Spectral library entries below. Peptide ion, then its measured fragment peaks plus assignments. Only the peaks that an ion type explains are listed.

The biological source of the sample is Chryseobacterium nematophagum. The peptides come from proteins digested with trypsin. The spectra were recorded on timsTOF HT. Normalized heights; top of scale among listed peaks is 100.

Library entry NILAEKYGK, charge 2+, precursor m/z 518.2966
314.173(6) (internal LAE)
341.218(13) (b3)
442.263(6) (internal LAEK)
495.288(5) (y4)
624.328(20) (y5)
652.379(4) (b6-NH3)
695.377(35) (y6)
790.445(7) (y7-H2O)
808.459(100) (y7)
Match probability: 98%

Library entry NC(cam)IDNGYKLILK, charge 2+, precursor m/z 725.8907
258.053(1) (b2-NH3)
260.197(5) (y2)
275.078(4) (b2)
373.283(2) (y3)
388.165(5) (b3)
486.367(7) (y4)
503.196(4) (b4)
614.456(3) (y5)
657.227(4) (b6-NH3)
668.868(11) (y11 2+)
717.381(15) (p-NH3 2+)
777.527(4) (y6)
834.539(5) (y7)
948.591(15) (y8)
1046.589(5) (y9-NH3)
1060.482(3) (b9-H2O)
1061.467(2) (b9-NH3)
1063.615(25) (y9)
1078.498(11) (b9)
1159.673(4) (y10-NH3)
1176.698(9) (y10)
1191.585(7) (b10)
1287.637(2) (b11-NH3)
1304.669(2) (b11)
1450.779(100) (p)
Match probability: 99%